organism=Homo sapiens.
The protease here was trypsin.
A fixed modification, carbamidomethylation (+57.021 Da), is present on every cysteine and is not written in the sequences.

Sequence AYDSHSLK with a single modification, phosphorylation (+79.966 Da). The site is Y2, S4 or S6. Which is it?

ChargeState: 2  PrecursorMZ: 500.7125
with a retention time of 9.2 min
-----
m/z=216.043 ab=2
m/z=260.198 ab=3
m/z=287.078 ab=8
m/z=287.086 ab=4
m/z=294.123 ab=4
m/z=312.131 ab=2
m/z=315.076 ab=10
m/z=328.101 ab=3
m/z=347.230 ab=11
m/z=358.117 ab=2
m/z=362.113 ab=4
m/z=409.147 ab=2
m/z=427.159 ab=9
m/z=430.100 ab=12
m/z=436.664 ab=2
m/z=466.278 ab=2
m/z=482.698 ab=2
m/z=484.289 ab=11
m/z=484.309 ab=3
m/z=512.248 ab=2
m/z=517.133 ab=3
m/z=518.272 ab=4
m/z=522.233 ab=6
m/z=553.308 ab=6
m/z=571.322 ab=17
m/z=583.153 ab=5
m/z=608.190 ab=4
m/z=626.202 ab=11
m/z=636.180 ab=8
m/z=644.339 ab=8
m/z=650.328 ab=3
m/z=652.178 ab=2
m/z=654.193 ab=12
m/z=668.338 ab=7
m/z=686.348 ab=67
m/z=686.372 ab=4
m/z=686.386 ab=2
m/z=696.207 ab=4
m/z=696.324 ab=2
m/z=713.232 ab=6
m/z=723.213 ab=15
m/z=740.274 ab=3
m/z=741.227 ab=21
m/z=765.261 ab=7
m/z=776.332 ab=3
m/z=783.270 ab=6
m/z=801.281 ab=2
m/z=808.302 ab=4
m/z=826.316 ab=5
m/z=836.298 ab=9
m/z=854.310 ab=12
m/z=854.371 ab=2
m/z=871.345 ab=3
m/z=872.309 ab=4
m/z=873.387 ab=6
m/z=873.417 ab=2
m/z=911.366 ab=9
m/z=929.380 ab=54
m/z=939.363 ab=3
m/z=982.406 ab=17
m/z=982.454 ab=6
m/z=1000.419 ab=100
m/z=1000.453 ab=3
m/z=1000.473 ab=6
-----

The signal assigned to b3 at 430.100, y5 at 571.322 and y6 at 686.348 is compatible with Y2 and not with S4. b3 at 430.100, y5 at 571.322 and y6 at 686.348 can be matched with the modification on Y2, but not with it on S6. So it is Y2: AY[+79.9663]DSHSLK.

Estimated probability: 0.99
Matched peaks: 216.043 = imm(Y(ph)) | 260.198 = y2 | 287.078 = a2 | 312.131 = internal SHS | 315.076 = b2 | 347.230 = y3 | 362.113 = b6-H2O++ | 427.159 = internal DSHS | 430.100 = b3 | 466.278 = y4-H2O | 484.289 = y4 | 517.133 = b4 | 553.308 = y5-H2O | 571.322 = y5 | 583.153 = internal Y[+79.9663]DSH | 626.202 = a5 | 636.180 = b5-H2O | 654.193 = b5 | 668.338 = y6-H2O | 686.348 = y6 | 713.232 = a6 | 723.213 = b6-H2O | 741.227 = b6 | 826.316 = a7 | 836.298 = b7-H2O | 854.310 = b7 | 911.366 = y7-H2O | 929.380 = y7 | 1000.419 = precursor